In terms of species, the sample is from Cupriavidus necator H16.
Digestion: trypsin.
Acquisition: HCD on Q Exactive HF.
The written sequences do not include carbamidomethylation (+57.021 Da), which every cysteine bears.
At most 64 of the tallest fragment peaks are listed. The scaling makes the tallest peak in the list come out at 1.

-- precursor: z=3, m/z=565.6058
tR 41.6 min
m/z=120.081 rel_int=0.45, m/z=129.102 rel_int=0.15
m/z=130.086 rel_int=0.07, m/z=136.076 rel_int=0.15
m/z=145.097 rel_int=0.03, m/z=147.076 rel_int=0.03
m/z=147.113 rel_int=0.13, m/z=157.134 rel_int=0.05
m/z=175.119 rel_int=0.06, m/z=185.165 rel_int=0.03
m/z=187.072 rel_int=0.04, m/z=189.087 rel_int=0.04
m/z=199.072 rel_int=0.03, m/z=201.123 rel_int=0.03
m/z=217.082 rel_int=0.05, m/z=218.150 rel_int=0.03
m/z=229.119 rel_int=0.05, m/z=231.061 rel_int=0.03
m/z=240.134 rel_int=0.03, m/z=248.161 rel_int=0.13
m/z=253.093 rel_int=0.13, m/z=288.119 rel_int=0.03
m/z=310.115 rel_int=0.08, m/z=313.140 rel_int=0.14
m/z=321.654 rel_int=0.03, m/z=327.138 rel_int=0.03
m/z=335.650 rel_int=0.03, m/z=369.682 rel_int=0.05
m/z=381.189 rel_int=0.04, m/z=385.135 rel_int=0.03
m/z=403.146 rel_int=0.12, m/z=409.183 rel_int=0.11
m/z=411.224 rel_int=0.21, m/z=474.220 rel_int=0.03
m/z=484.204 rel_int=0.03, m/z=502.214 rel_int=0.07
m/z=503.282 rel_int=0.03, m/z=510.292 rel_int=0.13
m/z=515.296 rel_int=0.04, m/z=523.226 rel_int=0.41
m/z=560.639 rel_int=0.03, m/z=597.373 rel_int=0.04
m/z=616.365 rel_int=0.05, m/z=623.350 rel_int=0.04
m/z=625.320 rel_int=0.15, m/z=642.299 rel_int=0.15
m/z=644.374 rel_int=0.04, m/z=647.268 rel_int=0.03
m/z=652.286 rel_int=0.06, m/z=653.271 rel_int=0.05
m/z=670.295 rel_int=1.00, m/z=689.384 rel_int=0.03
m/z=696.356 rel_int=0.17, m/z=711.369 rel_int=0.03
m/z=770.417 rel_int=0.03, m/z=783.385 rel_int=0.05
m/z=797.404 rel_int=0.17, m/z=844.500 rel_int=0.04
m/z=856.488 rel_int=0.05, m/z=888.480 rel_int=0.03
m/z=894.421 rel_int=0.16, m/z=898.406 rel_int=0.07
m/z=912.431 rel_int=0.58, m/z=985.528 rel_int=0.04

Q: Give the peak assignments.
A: y1 +K = 147.113, y2 +T = 248.161, y3 +Y = 411.224, y4 +V = 510.292, y5 +D = 625.320, y6 +A = 696.356, y7 +T = 797.404, y8 +D = 912.431, b2 +DH = 253.093, b3 +G = 310.115, b4 +V = 409.183, b5 +N = 523.226, b6 +F = 670.295, b6++ = 335.650, b7 +I = 783.385, b8 +D = 898.406, y1-H2O = 129.102, y1-NH3 = 130.086, y8-H2O = 894.421, b6-H2O = 652.286, b6-NH3 = 653.271, b6-NH3++ = 327.138, a4 = 381.189, a6 = 642.299, AD internal = 187.072, DT-CO internal = 189.087, DT-H2O internal = 199.072, ID-CO internal = 201.123, DT internal = 217.082, ID internal = 229.119, DTA internal = 288.119, DTAD internal = 403.146, immonium F = 120.081, immonium Y = 136.076

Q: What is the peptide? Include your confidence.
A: DHGVNFIDTADVYTK
Certainty: 99%
Lower-ranked matches: n/a